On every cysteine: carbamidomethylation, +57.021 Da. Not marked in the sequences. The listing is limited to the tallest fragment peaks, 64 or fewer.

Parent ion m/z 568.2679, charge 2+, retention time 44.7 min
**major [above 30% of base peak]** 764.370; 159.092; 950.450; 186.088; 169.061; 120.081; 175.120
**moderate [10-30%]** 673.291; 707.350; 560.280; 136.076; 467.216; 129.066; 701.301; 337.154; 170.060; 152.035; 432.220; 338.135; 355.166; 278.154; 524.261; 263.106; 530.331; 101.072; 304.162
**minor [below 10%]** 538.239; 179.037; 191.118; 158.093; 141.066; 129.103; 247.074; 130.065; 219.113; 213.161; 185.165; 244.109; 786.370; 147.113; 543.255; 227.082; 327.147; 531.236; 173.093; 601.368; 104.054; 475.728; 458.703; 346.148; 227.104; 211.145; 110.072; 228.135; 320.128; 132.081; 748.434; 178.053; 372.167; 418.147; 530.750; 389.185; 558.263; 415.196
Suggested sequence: GQWGFQQER [very strong, 99%]
PTMs: none
Theoretical neutral mass: 1134.5207 Da
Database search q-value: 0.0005
From protein: AAA+ ATPase domain-containing protein (AXG93_146s1020, A0A176W7G6)
Precursor neutral mass: 1134.521 Da
Termini: one end was not made by the enzyme
Residues whose order the peaks leave open: G1-Q2
Peak assignments:
Imm-Q: 101.07
Imm-F: 120.08
a2: 158.09
Imm-W: 159.09
b2-NH3: 169.06
y1: 175.12
b2: 186.09
int(WG): 244.11
y2: 304.16
b3: 372.17
y3-NH3: 415.20
y3: 432.22
y7-NH3²⁺: 467.22
y7²⁺: 475.73
y8-H2O²⁺: 530.75
y4-NH3: 543.26
y4: 560.28
y5: 707.35
y6: 764.37
y7: 950.45

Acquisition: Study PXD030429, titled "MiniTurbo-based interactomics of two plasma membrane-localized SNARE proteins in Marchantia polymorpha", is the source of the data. Species of origin: Marchantia polymorpha. Proteins were digested with trypsin. MS2 spectra: HCD, acquired on Q Exactive.